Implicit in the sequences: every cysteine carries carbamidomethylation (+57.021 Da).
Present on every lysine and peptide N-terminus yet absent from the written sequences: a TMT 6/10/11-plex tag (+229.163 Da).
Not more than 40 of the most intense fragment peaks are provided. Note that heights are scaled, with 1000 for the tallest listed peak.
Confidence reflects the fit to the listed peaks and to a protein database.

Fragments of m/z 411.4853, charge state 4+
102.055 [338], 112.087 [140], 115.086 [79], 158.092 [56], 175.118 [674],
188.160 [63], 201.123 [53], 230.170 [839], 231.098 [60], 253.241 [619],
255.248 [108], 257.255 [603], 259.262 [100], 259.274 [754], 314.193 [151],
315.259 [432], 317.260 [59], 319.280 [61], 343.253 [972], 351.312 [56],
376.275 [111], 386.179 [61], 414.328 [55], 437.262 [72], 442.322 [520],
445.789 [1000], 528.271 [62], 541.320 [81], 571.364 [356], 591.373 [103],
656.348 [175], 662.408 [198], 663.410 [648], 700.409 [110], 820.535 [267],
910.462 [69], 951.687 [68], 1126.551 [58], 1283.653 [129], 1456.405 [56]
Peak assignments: 175.12 y1, 343.25 b1, 442.32 b2, 571.36 b3, 700.41 b4, 158.09 y1-NH3, 314.19 y2-NH3, 541.32 y4-NH3, 656.35 y5-NH3, 528.27 y8-NH3²⁺, 1283.65 y10-NH3, 315.26 a1, 414.33 a2, 386.18 int(NRD), 102.06 Imm-E, 112.09 Imm-R-NH3, 230.17 whole tag
Assignment: LVEENRDNIRR (99%)
Modified residues: only the fixed ones; Chemical formula: C65[13C]4H120N23[15N]O22; Error: +0.4 ppm; Matched intensity: 49%; Bond coverage: 5 of 10; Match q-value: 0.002; From protein: Rootletin (MGAL_10B030738, A0A8B6DTX0); Position in protein: 1204-1214; Species: Mytilus galloprovincialis; Order not fixed by the main ion series: N5-R10

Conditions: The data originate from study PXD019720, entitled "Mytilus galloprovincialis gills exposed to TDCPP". The sample material stems from Mytilus galloprovincialis. The sample: run type: fraction series; material: gills; mixed conditions: control, solvent control (acetone) and TDCPP 10 µg/L at 7 and 28 days; extract: high pH reversed-phase peptide fraction; fraction: fraction 3. Digestion enzyme: trypsin. Acquisition was done on LTQ Orbitrap Elite.